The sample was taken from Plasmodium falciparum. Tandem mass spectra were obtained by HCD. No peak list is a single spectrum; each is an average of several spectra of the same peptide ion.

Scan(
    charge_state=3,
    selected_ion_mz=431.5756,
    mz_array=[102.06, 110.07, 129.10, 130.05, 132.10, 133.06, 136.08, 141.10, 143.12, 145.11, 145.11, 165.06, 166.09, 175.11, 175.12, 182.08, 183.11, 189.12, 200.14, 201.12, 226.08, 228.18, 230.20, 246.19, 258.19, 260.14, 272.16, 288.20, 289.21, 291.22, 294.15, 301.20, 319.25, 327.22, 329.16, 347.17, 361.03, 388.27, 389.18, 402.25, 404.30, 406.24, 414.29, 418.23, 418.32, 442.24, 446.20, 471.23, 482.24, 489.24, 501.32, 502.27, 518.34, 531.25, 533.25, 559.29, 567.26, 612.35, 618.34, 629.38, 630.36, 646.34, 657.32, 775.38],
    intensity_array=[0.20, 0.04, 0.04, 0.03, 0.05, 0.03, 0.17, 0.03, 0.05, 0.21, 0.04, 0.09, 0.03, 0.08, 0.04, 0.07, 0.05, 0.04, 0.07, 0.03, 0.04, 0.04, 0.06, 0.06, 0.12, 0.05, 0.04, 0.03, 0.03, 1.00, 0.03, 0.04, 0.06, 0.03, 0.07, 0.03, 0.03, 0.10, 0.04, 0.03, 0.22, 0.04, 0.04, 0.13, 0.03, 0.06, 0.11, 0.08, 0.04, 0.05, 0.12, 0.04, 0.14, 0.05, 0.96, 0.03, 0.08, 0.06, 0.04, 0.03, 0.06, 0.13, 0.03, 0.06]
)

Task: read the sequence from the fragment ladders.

Precursor neutral mass is 1291.705 Da (m/z 431.5756, charge state 3+).

We read the y series from the C-terminus, starting from water plus a proton (19.018):
y1 291.22: +272.20 = K(+144.10)
y2 404.30: +113.08 = L/I
y3 518.34: +114.04 = N
How far from the last y ion to MH+? 774.37 = residues left unassigned

We read the b series from the N-terminus, starting from a proton (1.007):
b1 258.19: +257.18 = L/I with the terminal +144.10
b? 418.23: +160.04 = a gap that may be C + G (this step gives no order)
b? 533.25: +115.02 = D
b? 646.34: +113.09 = L/I
b? 775.38: +129.04 = E
Spacing between the final b ion and MH+ minus water: 499.32 = residues left unassigned

That gives [+144.1021]-L[160.04 Da]DLENLK[+144.1021]; these steps do not settle the rest. Read L as L or I.

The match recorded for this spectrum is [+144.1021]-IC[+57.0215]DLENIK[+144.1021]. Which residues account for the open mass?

C[+57.0215] weighs 160.031, for the gap of 160.04.
Peptide mass: 1291.705 Da (calculated).

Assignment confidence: 0.99
Peak assignments: immonium E = 102.06; whole tag = 145.11; a1+ = 230.20; b1+ = 258.19; y1+ = 291.22; y2+ = 404.30; b2+ = 418.23; y3-NH3+ = 501.32; y3+ = 518.34; b3+ = 533.25; a4+ = 618.34; y4-H2O+ = 629.38; y4-NH3+ = 630.36; b4+ = 646.34; b5+ = 775.38